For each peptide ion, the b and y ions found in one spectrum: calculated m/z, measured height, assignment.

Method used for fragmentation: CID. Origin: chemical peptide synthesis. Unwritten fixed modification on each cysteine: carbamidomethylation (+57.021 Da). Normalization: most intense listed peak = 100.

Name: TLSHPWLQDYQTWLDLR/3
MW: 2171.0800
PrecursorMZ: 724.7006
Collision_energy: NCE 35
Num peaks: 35
288.203 55 y2
351.700 3 y5++
402.224 9 y6++
403.230 34 y3
418.227 2 b7++
439.230 5 b4
466.253 9 y7++
482.256 10 b8++
516.314 55 y4
539.769 24 b9++
547.785 3 y8++
605.299 3 y9++
621.301 59 b10++
669.328 9 y10++
685.330 84 b11++
702.393 78 y5
735.854 28 b12++
803.441 100 y6
818.910 2 y12++
828.894 38 b13++
835.446 16 b7
867.436 29 y13++
885.436 40 b14++
931.500 38 y7
935.965 3 y14++
942.949 21 b15++
963.505 19 b8
979.481 12 y15++
999.491 14 b16++
1078.532 28 b9
1094.563 3 y8
1209.590 5 y9
1241.595 16 b10
1369.654 9 b11
1470.701 2 b12

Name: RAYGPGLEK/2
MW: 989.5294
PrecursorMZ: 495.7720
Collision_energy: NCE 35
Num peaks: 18
147.113 8 y1
228.146 2 b2
276.155 15 y2
301.656 3 b6++
358.198 4 b7++
389.239 5 y3
391.209 9 b3
422.719 2 b8++
446.261 3 y4
448.230 17 b4
543.314 8 y5
545.283 3 b5
600.335 9 y6
602.305 51 b6
715.389 85 b7
763.398 7 y7
834.436 8 y8
844.431 100 b8

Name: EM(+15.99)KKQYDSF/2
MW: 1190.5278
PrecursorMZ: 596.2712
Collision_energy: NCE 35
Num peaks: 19
253.118 54 y2
267.141 2 b4++
277.085 5 b2
368.145 10 y3
405.180 4 b3
412.702 5 b6++
458.232 16 y7++
470.216 62 b7++
513.732 73 b8++
531.209 10 y4
531.750 100 y8++
533.275 9 b4
659.267 10 y5
661.334 6 b5
787.362 35 y6
824.397 12 b6
915.457 33 y7
939.424 21 b7
1026.456 5 b8

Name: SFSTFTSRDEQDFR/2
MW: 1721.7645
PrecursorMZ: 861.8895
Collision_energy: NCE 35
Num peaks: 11
322.140 49 b3
565.273 4 y4
694.315 17 y5
744.839 1 y12++
809.342 4 y6
914.437 3 b8
1029.464 21 b9
1158.506 9 b10
1286.565 3 b11
1401.592 100 b12
1548.660 3 b13